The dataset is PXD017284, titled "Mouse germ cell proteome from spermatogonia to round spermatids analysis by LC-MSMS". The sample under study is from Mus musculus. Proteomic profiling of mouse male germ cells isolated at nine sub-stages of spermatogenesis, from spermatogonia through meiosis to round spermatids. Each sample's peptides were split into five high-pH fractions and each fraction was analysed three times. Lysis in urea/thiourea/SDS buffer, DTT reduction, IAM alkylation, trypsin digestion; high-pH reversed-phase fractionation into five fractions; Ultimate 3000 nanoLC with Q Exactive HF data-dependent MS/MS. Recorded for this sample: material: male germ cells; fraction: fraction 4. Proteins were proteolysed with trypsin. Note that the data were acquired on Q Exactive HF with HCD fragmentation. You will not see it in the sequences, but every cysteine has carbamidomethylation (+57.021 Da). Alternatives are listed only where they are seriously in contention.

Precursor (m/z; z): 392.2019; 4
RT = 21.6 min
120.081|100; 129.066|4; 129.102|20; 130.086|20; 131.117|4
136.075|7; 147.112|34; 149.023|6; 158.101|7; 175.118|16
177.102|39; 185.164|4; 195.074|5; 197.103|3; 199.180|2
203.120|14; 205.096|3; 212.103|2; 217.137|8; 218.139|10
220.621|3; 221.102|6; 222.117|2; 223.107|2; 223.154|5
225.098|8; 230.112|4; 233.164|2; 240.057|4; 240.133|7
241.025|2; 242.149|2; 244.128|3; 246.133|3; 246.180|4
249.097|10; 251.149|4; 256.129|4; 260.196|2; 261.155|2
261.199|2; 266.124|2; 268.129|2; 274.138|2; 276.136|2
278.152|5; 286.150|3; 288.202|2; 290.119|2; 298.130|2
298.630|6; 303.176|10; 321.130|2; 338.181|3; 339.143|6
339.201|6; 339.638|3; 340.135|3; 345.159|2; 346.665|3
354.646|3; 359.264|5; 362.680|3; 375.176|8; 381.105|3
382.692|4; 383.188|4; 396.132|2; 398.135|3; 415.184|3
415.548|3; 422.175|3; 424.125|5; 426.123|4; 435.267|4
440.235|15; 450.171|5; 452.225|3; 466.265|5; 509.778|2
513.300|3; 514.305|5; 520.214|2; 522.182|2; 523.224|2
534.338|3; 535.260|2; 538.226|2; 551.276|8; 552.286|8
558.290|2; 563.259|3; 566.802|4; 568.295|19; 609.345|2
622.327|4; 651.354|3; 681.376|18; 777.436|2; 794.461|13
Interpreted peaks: 175.118: y1 +R; 303.176: y2 +Q; 440.235: y3 +H; 220.621: y3(2+); 568.295: y4 +Q; 681.376: y5 +I; 794.461: y6 +L; 466.265: y7(2+) +H; 509.778: y8(2+) +S; 566.802: y9(2+) +N; 205.096: b2 +GF; 286.150: y2-NH3; 276.136: y4-NH3(2+); 777.436: y6-NH3; 558.290: y9-NH3(2+); 177.102: a2; 278.152: a3; 197.103: internal-SH-CO; 212.103: internal-TQ-H2O; 223.154: internal-HL-CO; 225.098: internal-SH; 230.112: internal-TQ; 242.149: internal-IQ; 251.149: internal-HL; 266.124: internal-QH; 321.130: internal-NSH-H2O; 338.181: internal-SHL; 339.143: internal-NSH; 452.225: internal-NSHL; 120.081: imm F
Sequences that fit:
#1 GFTQNSHLIQHQR (confident)
Mods: none | Formula: C67H104N24O20 | Precursor error: -4.7 ppm | Explained intensity: 47% | Protein: Histone-lysine N-methyltransferase PRDM9 (Prdm9, Q96EQ9) | Position in protein: 545-557 | Species: Mus musculus | Residues whose order the peaks leave open: G1-F2, T3-Q4